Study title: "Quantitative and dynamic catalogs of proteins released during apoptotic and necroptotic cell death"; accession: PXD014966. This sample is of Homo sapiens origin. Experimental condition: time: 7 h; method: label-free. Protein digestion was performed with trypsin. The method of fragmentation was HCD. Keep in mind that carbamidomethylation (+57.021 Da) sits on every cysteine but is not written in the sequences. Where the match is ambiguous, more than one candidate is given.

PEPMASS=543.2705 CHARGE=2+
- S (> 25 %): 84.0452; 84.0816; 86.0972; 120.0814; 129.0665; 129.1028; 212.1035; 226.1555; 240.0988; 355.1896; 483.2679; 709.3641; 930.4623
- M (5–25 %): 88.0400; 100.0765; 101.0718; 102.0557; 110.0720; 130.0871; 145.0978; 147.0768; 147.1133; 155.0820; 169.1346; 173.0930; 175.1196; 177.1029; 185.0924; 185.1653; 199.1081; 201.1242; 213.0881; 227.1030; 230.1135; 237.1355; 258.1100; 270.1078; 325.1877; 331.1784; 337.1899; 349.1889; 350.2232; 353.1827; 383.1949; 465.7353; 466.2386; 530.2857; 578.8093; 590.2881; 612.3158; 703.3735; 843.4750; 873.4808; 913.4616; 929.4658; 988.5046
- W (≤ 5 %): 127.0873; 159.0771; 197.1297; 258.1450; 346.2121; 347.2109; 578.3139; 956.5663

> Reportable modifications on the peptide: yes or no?
The answer is no.

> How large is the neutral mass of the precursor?
From (m/z − 1.00728) × 2 we get 1084.526 Da.

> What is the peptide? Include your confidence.
ATGFPEPNPR 0.99

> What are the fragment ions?
E-H2O immonium = 84.0452; E immonium = 102.0557; F immonium = 120.0814; a2 = 145.0978; b2-H2O = 155.0820; b2 = 173.0930; y1 = 175.1196; b3-H2O = 212.1035; b3 = 230.1135; y6++ = 355.1896; y4-NH3 = 466.2386; y4 = 483.2679; y5 = 612.3158; y6 = 709.3641; y8 = 913.4616

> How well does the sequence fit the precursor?
We calculate m/z 543.2724, so the error is -3.4 ppm.